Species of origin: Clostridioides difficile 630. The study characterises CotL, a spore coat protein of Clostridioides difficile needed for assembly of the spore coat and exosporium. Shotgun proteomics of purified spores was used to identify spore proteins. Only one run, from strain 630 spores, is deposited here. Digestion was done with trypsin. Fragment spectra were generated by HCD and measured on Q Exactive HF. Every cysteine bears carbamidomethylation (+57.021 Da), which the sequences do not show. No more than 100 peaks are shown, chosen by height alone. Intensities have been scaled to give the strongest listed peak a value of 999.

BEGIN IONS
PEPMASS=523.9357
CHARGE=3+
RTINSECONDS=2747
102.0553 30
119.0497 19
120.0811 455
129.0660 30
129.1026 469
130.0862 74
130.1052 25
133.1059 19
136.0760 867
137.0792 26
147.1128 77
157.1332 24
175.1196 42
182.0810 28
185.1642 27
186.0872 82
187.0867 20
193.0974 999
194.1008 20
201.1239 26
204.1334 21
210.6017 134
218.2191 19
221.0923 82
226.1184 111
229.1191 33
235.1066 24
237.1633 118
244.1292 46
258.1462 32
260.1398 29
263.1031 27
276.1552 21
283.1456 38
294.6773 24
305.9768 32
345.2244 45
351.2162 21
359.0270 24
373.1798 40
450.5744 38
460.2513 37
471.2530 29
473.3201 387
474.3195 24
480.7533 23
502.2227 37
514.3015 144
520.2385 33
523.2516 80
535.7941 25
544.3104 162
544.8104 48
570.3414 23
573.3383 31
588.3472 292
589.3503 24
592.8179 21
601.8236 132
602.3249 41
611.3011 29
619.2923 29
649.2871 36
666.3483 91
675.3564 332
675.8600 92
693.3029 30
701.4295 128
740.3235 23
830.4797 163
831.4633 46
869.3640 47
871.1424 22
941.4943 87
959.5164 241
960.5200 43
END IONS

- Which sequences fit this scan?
  1) GYFDKEELN[Deamidated]GLRK (firm)

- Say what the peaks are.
  147.1128 y_1, 473.3201 y_4, 237.1633 y_4 2+, 588.3472 y_5, 294.6773 y_5 2+, 701.4295 y_6, 351.2162 y_6 2+, 830.4797 y_7, 959.5164 y_8, 544.3104 y_9 2+, 601.8236 y_10 2+, 675.3564 y_11 2+, 450.5744 y_11 3+, 221.0923 b_2, 740.3235 b_6, 869.3640 b_7, 129.1026 y_1-H2O, 130.0862 y_1-NH3, 471.2530 y_8-H2O 2+, 535.7941 y_9-NH3 2+, 592.8179 y_10-H2O 2+, 666.3483 y_11-H2O 2+, 193.0974 a_2, 201.1239 LN[Deamidated]-CO internal, 229.1191 LN[Deamidated] internal, 235.1066 FD-CO internal, 244.1292 DK internal, 258.1462 KE internal, 263.1031 FD internal, 520.2385 FDKE internal, 102.0553 imm E, 120.0811 imm F, 136.0760 imm Y, 130.1052 y_1-H2O iso1, 137.0792 imm Y iso1, 194.1008 a_2 iso1, 474.3195 y_4 iso1, 544.8104 y_9 2+ iso1, 589.3503 y_5 iso1, 602.3249 y_10 2+ iso1, 675.8600 y_11 2+ iso1, 960.5200 y_8 iso1